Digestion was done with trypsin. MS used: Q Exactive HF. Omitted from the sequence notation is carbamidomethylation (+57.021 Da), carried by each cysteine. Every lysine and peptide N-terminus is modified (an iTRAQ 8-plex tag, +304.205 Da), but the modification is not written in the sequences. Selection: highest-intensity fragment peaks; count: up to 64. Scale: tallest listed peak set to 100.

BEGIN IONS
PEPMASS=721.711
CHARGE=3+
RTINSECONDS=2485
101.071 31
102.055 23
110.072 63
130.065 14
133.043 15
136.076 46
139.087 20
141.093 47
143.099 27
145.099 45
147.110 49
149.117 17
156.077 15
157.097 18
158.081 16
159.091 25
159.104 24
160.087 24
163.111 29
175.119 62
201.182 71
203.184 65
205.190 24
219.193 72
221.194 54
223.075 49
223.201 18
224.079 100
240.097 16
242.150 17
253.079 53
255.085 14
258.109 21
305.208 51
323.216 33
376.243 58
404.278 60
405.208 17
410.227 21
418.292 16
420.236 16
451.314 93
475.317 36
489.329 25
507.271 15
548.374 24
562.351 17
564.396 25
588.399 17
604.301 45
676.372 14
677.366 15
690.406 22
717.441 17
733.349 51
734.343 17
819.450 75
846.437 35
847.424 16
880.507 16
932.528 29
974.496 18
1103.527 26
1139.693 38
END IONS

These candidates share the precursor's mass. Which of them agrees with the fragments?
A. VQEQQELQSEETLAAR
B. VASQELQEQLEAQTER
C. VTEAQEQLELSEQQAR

Final answer: B, VASQELQEQLEAQTER. Compare the matched b and y ions: 2 for A, 13 for B and 2 for C.

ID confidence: 99%
Ions assigned: 101.071 = Q immonium, 102.055 = E immonium, 175.119 = y1, 404.278 = b1, 405.208 = y3, 475.317 = b2, 562.351 = b3, 604.301 = y5, 690.406 = b4, 733.349 = y6, 819.450 = b5, 846.437 = y7, 932.528 = b6, 974.496 = y8, 1103.527 = y9